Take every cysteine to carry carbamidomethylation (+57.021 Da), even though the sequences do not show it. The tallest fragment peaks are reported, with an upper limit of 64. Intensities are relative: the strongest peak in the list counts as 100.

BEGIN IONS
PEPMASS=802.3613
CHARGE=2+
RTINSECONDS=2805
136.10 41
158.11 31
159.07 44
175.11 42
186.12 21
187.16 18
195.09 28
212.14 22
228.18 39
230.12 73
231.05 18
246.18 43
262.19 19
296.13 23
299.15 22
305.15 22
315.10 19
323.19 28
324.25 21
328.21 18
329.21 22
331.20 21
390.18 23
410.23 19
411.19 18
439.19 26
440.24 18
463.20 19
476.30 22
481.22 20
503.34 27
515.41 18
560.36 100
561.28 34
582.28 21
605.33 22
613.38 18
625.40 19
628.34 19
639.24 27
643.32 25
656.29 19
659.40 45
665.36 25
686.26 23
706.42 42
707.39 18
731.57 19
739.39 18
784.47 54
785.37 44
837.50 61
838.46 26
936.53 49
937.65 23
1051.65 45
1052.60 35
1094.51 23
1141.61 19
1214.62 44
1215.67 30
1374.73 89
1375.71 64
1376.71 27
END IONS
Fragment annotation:
y1: 175.11
y2: 262.19
y4: 476.30
y5: 605.33
y6: 706.42
y7: 837.50
y8: 936.53
y9: 1051.65
y10: 1214.62
y11: 1374.73
b2: 230.12
b3: 390.18
y1-17: 158.11
b2-18: 212.14
a6: 739.39
Y immonium: 136.10
y6 isotope: 707.39
y7 isotope: 838.46
y8 isotope: 937.65
y9 isotope: 1052.60
y10 isotope: 1215.67
y11 isotope: 1375.71
Peptide: TQCYDVMTETLSR
Confidence in the match: firm, 99%
Modifications: only the fixed ones | Monoisotopic mass: 1602.7018 Da | Mass error: +3.9 ppm | Bonds covered: 10 of 12 | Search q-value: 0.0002 | Protein: Dynein heavy chain, putative (Tb03.27F10.490, Q57WX6) | Organism: Trypanosoma brucei | Precursor neutral mass: 1602.708 Da | Order not shown by the fragments: T1-Q2, T10-L11

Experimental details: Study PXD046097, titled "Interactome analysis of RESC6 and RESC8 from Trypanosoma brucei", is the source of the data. The sample was obtained from Trypanosoma brucei. Biotin labelling (100 µM, 20 min), mitochondrial isolation, streptavidin bead pulldown, SDS-aided on-bead precipitation and trypsin digestion; nano-LC on a 65 cm CSH C18 column, Orbitrap Fusion Lumos, DDA with HCD and ion trap MS2. Experimental condition: strain: procyclic form 29-13; material: mitochondrial extract; extract: streptavidin pulldown of biotinylated proteins; genotype: RESC6-TurboID, RESC14 RNAi. Proteolysis was carried out with trypsin. The mass spectrometer used was Orbitrap Fusion Lumos, with HCD as the fragmentation method. MS2 resolution: low (0.5 m/z tolerance).